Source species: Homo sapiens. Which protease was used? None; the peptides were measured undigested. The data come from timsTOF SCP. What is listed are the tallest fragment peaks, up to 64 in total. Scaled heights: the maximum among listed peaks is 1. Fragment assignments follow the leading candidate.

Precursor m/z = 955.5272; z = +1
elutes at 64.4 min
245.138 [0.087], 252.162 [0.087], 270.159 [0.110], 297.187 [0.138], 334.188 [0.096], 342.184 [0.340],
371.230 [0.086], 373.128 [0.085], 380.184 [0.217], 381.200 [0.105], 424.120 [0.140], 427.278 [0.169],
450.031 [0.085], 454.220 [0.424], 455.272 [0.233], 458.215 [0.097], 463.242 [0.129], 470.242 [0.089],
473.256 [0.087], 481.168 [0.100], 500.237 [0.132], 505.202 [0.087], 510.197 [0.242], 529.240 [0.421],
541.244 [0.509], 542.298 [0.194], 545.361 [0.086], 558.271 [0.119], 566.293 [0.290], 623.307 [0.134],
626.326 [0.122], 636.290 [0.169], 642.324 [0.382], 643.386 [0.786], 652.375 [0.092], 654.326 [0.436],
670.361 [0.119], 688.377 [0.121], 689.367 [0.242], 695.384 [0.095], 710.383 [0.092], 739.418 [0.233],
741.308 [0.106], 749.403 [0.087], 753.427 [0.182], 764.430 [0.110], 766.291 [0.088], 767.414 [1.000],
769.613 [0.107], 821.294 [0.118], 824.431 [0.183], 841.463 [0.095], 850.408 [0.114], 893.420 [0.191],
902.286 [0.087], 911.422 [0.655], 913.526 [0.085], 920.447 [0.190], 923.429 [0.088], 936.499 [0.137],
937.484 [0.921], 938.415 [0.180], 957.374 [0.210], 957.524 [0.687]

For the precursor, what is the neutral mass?
By the relation M = (m/z − 1.00728) × 1, M is 954.520 Da.

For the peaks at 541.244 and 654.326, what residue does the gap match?
For a gap of 113.082, the match is leucine or isoleucine (L/I), with residue mass 113.084.

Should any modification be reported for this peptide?
Modifications to report: none.

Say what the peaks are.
{"int. PML": 342.184, "int. PMLL": 455.272, "int. QPML": 470.242, "b5+": 541.244, "a6+": 626.326, "y6+": 643.386, "b6+": 654.326, "a7+": 739.418, "b7-H2O+": 749.403, "b7+": 767.414, "b8+": 824.431}

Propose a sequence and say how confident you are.
SPQPMLLGL 99%

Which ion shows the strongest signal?
For m/z 767.414, the assignment is b7+: the first 7 residues (SPQPMLL), charge 1+.

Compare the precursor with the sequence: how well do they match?
The expected m/z is 955.5281, making the error -1.0 ppm.